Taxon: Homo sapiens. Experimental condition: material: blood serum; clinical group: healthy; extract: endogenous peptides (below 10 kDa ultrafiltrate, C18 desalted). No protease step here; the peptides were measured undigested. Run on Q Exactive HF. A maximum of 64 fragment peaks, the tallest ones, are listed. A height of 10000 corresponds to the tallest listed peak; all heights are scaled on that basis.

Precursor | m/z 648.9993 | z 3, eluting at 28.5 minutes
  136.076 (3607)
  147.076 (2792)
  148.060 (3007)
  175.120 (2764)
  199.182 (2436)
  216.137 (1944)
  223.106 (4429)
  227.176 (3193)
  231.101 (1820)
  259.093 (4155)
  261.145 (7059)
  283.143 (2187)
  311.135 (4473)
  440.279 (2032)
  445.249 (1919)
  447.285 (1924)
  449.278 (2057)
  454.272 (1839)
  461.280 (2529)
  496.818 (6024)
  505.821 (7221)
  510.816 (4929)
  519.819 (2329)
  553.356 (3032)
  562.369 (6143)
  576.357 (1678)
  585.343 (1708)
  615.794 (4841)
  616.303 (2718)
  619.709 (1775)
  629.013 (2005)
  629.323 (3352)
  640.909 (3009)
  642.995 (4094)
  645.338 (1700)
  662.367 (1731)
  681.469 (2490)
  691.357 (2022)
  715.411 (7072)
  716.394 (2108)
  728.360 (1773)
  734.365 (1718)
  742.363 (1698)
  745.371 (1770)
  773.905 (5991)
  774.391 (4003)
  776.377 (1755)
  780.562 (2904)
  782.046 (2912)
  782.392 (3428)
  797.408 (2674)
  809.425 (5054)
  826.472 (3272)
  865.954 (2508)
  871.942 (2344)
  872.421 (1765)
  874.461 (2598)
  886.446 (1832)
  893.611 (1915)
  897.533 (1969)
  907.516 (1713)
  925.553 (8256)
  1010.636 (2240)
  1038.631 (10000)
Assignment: (-17.03)-QAGAAGSRMNFRPGVLSSR
Assignment confidence: 0.60
Other possibilities: anything else (prob. 0.40)
Neutral mass: 1943.976 Da
Peak assignments:
y1 175.120
y7 715.411
b4 311.135
b12(2+) 615.794
b15(2+) 742.363
y14-NH3(2+) 773.905
y15-NH3(2+) 809.425
a4 283.143
p-H2O(3+) 642.995